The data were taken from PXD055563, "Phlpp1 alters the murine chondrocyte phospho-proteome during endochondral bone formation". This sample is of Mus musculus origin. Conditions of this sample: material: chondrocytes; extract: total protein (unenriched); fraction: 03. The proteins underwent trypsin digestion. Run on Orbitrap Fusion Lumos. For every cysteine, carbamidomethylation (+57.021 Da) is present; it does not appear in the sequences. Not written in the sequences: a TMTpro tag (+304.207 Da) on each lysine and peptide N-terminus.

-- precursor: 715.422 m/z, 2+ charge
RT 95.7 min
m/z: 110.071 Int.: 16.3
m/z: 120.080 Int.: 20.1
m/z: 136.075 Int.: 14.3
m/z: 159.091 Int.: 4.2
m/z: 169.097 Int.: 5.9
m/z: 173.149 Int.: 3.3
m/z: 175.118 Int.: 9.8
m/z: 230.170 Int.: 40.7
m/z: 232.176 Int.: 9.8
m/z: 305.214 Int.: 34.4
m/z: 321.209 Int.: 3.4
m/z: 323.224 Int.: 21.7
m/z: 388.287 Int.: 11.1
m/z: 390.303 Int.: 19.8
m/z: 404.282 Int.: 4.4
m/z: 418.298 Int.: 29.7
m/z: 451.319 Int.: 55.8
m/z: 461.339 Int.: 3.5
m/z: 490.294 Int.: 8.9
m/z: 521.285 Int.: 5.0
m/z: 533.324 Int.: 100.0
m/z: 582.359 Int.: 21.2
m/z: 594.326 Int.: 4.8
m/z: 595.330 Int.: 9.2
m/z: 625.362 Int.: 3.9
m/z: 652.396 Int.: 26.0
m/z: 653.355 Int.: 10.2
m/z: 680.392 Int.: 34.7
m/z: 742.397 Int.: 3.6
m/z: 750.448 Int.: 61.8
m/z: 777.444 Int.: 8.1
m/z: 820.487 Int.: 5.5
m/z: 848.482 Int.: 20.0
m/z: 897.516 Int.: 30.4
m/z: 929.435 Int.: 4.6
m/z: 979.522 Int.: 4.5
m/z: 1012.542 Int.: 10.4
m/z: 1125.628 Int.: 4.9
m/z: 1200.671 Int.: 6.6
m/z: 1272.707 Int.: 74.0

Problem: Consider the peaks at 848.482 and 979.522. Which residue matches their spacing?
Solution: The observed gap, 131.040, agrees with the residue mass of methionine (M), 131.040.

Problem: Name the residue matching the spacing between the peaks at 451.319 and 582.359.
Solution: The spacing comes out at 131.040. That corresponds to methionine (M), residue mass 131.040.

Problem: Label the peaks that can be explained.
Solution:
451.319: y1 +K
582.359: y2 +M
750.448: y4 +PA
897.516: y5 +F
1012.542: y6 +D
418.298: b1 +L
533.324: b2 +D
680.392: b3 +F
777.444: b4 +P
848.482: b5 +A
979.522: b6 +M
390.303: a1
652.396: a3
820.487: a5
169.097: internal PA
120.080: imm. F
305.214: whole tag

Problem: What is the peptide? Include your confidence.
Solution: LDFPAMK 0.99